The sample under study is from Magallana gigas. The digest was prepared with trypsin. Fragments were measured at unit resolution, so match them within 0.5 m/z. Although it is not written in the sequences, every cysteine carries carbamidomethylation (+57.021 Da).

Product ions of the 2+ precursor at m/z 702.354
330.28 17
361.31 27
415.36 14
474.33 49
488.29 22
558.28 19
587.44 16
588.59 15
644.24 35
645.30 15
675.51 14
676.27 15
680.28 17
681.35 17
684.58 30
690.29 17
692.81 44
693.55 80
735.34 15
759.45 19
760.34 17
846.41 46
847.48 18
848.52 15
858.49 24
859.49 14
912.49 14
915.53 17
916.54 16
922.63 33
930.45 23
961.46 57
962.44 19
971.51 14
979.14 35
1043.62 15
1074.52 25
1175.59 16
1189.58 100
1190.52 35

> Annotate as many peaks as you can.
| m/z | ion |
|---|---|
| 361.31 | y3 +ADR |
| 474.33 | y4 +L |
| 587.44 | y5 +L |
| 644.24 | y6 +G |
| 759.45 | y7 +D |
| 846.41 | y8 +S |
| 961.46 | y9 +D |
| 1074.52 | y10 +L |
| 1189.58 | y11 +D |
| 330.28 | b3 +TID |
| 558.28 | b5 +LD |
| 930.45 | b9 |
| 1043.62 | b10 +L |
| 912.49 | b9-H2O |
| 693.55 | p-H2O²⁺ |
| 847.48 | y8+i |
| 962.44 | y9+i |
| 1190.52 | y11+i |

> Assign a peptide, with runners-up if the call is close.
TIDLDSDGLLADR, firm, 99%

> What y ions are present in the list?
y3, y4, y5, y6, y7, y8, y9, y10 and y11.

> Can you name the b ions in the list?
b3, b5, b9 and b10.

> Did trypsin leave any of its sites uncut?
No site was missed.